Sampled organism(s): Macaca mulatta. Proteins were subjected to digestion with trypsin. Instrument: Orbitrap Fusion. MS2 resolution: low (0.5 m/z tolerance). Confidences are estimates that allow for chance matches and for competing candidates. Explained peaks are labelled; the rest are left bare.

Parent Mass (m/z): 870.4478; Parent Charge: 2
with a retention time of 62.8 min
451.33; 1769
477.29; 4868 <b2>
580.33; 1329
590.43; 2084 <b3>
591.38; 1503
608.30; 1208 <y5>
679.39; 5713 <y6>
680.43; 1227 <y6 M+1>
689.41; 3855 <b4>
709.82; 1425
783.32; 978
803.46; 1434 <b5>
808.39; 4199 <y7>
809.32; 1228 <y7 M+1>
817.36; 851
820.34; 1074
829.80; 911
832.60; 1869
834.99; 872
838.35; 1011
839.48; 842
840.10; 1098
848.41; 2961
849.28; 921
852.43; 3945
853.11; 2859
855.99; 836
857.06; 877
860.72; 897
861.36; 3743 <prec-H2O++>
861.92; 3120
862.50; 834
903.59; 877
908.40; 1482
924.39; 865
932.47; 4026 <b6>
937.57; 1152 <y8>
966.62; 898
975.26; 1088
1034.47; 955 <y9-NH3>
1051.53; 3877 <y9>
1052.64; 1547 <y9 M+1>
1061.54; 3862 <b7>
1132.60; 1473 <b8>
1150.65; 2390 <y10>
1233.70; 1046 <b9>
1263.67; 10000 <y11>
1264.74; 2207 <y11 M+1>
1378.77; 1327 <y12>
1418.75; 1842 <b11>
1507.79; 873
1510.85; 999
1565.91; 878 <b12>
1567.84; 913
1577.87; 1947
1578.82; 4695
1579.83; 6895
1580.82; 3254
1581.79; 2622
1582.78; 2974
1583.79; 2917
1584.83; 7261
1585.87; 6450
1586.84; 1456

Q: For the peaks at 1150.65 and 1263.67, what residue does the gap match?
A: Here the gap is 113.02, a match for leucine or isoleucine (L/I) with its residue mass of 113.08.

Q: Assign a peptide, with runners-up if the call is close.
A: (tmtpro)-GDLVNEEATGQFR (99%)